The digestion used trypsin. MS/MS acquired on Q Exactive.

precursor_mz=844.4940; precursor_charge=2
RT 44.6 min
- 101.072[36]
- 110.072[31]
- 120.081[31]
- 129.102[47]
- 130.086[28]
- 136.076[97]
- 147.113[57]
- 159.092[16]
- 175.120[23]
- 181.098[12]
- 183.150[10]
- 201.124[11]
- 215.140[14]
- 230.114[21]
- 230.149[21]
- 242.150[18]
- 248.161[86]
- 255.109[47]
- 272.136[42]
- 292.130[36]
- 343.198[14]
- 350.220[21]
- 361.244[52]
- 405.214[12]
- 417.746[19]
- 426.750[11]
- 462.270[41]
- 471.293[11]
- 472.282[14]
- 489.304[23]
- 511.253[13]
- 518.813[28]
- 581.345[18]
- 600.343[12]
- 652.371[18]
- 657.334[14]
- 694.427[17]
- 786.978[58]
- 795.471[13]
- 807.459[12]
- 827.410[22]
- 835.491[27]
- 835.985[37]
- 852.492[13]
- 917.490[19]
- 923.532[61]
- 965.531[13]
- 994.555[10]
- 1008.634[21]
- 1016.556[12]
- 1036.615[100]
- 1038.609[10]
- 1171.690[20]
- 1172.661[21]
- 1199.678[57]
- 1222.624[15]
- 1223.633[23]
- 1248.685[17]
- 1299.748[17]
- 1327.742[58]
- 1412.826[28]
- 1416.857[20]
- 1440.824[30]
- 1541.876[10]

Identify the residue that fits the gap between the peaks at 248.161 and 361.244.
The separation is 113.083, consistent with leucine or isoleucine (L/I) at residue mass 113.084.

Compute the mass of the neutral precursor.
Mass (neutral) 1686.973 Da, computed as (m/z − 1.00728) × 2.

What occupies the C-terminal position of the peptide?
Lysine [K].

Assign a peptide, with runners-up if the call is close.
DRPIVLTGALYQLTK
How sure: 99%
Runners-up: nothing close

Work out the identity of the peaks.
Imm-Q 101.072; y1-H2O 129.102; y1-NH3 130.086; Imm-Y 136.076; y1 147.113; internal LT 215.140; internal TGA 230.114; y2-H2O 230.149; internal QL 242.150; y2 248.161; b2-NH3 255.109; b2 272.136; internal YQ 292.130; internal QLT 343.198; y3 361.244; internal LYQ 405.214; b8-H2O(2+) 417.746; b8(2+) 426.750; b9(2+) 462.270; y4-H2O 471.293; y4-NH3 472.282; y4 489.304; b10(2+) 518.813; b5 581.345; b11(2+) 600.343; y5 652.371; b6 694.427; y14(2+) 786.978; b7 795.471; parent-H2O(2+) 835.491; parent-NH3(2+) 835.985; b8 852.492; b9 923.532; y9 994.555; b10 1036.615; a11 1171.690; b11 1199.678; a12 1299.748; b12 1327.742; a13 1412.826; y13 1416.857; b13 1440.824; b14 1541.876